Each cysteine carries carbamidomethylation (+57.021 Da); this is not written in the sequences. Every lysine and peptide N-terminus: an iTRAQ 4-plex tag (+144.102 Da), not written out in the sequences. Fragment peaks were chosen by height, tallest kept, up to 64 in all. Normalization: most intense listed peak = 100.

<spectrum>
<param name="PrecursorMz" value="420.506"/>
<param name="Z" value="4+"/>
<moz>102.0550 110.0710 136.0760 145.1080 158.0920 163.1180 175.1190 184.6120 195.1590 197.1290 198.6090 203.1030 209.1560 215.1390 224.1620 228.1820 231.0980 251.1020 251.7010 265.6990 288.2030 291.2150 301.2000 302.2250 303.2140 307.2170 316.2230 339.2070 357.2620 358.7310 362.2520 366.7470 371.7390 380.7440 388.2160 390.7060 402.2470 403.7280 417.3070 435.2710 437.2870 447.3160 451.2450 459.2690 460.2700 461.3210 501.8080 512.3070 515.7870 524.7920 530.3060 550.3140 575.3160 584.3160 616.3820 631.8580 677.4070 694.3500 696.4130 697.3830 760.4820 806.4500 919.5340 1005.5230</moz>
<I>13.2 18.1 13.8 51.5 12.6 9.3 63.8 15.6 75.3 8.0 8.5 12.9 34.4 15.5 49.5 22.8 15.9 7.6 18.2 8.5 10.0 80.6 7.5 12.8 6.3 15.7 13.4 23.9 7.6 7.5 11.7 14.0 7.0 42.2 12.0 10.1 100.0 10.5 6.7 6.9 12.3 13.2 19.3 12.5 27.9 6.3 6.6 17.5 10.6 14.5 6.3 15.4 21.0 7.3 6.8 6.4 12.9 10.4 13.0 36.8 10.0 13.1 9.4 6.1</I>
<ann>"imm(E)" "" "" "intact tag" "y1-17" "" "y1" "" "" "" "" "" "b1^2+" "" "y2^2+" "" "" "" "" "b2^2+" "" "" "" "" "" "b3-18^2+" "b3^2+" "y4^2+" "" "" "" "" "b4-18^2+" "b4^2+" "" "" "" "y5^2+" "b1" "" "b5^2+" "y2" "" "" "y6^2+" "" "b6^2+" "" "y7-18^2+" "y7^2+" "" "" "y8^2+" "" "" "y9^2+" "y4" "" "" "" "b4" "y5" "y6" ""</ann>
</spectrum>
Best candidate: KITELETEKR
Probability correct: 99%
Molecular formula: C65[13C]9H131N18[15N]3O22; Explained intensity: 43%; Backbone bonds with an ion: 8 of 9; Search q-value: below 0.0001; Protein: Axonemal dynein light intermediate polypeptide 1 (Dnali1, Q8BVN8); Position in protein: 192-201; Precursor neutral mass: 1677.995 Da; Order not shown by the fragments: T7-E8

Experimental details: The origin of the sample is Mus musculus. Sample details: material: sperm; itraq mix: Cmtm4 knockout and wild type. The enzyme used for digestion was trypsin. Mass spectrometer: Q Exactive.